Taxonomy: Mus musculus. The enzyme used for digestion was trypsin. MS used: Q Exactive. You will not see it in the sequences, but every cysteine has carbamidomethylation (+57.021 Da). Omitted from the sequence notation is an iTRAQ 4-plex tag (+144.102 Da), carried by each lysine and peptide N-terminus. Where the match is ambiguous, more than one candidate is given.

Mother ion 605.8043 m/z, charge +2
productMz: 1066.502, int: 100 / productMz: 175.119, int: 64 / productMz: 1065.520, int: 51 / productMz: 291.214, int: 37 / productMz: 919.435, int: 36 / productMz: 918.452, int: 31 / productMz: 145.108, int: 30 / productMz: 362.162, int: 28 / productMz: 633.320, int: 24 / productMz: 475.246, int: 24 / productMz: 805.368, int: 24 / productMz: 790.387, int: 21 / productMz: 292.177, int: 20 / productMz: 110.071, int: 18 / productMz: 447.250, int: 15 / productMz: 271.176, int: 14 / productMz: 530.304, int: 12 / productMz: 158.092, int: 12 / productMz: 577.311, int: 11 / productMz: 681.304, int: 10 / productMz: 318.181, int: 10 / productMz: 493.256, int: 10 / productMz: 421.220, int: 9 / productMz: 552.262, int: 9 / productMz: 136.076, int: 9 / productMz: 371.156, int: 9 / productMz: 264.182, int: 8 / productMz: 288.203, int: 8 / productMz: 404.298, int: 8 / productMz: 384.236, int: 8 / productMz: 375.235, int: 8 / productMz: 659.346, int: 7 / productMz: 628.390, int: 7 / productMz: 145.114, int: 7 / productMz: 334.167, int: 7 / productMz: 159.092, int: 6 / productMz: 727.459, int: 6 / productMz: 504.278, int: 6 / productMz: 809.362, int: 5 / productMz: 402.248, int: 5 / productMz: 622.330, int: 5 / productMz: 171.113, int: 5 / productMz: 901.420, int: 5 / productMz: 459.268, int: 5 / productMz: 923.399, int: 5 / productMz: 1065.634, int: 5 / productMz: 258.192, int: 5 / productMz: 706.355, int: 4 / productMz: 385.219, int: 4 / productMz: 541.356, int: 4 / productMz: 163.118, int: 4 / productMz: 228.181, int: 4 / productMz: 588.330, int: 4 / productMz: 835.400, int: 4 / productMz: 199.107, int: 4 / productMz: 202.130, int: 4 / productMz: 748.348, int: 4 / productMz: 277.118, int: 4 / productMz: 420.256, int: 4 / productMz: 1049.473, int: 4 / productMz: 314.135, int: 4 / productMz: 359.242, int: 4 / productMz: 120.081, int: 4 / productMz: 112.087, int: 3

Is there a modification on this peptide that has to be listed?
Negative.

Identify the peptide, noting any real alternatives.
- FEMEQNLR (0.99)

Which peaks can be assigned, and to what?
112.087 (imm R-17), 120.081 (imm F), 145.108 (whole tag), 158.092 (y1-17), 175.119 (y1), 264.182 (a1), 271.176 (y2-17), 288.203 (y2), 292.177 (b1), 384.236 (y3-18), 385.219 (y3-17), 402.248 (y3), 421.220 (b2), 530.304 (y4), 552.262 (b3), 659.346 (y5), 681.304 (b4), 790.387 (y6), 809.362 (b5), 901.420 (y7-18), 919.435 (y7), 923.399 (b6)

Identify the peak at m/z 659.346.
m/z 659.346 = y5; the last 5 residues (EQNLR), charge 1+.

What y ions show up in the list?
y1, y2, y3, y4, y5, y6 and y7.